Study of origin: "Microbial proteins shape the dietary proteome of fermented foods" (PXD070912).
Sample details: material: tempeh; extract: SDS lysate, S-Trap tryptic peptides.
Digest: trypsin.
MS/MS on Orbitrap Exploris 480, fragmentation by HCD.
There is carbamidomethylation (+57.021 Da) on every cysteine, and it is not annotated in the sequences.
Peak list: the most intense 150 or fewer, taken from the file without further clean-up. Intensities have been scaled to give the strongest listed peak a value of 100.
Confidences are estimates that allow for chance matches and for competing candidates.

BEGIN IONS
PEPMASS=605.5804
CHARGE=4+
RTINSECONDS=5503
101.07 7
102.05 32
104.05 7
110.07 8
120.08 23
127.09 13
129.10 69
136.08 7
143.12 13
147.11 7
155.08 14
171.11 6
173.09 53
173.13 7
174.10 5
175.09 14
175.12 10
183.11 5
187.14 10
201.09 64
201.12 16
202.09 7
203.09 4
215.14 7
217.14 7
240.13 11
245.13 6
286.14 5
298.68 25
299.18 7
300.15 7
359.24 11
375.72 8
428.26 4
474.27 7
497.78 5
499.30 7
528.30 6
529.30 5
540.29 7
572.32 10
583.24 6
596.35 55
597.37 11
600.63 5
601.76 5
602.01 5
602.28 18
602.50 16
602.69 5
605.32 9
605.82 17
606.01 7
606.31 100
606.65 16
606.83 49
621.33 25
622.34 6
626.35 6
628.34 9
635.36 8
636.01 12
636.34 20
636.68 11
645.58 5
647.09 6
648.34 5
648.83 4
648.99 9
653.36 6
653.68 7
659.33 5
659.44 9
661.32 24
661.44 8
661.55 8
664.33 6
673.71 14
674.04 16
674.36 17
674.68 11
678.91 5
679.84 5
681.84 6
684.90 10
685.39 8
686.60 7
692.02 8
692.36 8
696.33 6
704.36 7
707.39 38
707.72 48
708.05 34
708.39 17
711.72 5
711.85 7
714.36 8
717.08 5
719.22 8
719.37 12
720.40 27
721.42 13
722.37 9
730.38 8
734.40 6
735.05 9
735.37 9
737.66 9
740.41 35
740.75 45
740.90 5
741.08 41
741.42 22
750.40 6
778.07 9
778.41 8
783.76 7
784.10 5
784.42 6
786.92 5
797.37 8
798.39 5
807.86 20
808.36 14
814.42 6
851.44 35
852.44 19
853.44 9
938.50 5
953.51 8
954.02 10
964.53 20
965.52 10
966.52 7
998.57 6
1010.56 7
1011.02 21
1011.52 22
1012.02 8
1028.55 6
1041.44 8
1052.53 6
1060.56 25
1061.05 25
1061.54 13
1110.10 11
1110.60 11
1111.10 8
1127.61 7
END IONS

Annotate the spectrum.
101.07: immonium Q
102.05: immonium E
104.05: immonium M
120.08: immonium F
173.09: a2+
174.10: a2+ isotope
175.12: y1+
201.09: b2+
202.09: b2+ isotope
300.15: b3+
359.24: y3+
428.26: internal LGTR
474.27: y4+
499.30: internal TRQL
621.33: y5+
622.34: y5+ isotope
636.01: y16+++
636.34: y16+++ isotope
636.68: y16+++ 2nd isotope
673.71: y17+++
674.04: y17+++ isotope
707.39: y18+++
707.72: y18+++ isotope
708.05: y18+++ 2nd isotope
708.39: y18+++ 3rd isotope
720.40: y6+
740.41: y19+++
740.75: y19+++ isotope
741.08: y19+++ 2nd isotope
741.42: y19+++ 3rd isotope
851.44: y7+
852.44: y7+ isotope
853.44: y7+ 2nd isotope
938.50: b9-H2O+
953.51: y16++
954.02: y16++ isotope
964.53: y8+

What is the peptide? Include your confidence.
AEVTLGTRQLEEKLMVFDLAR
Confidence in the match: 99%
Alternatives: nothing close

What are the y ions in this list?
y1, y3, y4, y5, y6, y7, y8, y16, y17, y18 and y19.

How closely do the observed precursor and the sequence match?
We calculate m/z 605.5808, so the error is -0.7 ppm.

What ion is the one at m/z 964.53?
m/z 964.53: y8+, the last 8 residues (LMVFDLAR), charge 1+.

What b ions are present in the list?
b2 and b3.